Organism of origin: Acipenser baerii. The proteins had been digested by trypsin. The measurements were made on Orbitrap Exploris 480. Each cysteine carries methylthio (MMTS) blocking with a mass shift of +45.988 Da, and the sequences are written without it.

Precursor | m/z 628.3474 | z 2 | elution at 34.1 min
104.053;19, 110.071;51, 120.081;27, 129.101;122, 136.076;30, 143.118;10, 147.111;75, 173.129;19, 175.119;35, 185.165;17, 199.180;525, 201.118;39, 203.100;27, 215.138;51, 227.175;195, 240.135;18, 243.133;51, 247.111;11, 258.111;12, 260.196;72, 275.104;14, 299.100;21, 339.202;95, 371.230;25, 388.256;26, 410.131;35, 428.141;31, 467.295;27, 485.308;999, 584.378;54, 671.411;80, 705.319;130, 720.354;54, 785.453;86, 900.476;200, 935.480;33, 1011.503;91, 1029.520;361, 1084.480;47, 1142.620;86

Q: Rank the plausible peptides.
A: ILEDNSVPQIK
Confidence in the match: confident

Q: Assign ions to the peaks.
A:
  129.10 y1-H2O
  147.11 y1
  199.18 a2
  215.14 internal LE-CO
  227.18 b2
  243.13 internal LE
  260.20 y2
  339.20 internal PQI
  371.23 y3-NH3
  388.26 y3
  467.30 y4-H2O
  485.31 y4
  584.38 y5
  671.41 y6
  785.45 y7
  900.48 y8
  1011.50 y9-H2O
  1029.52 y9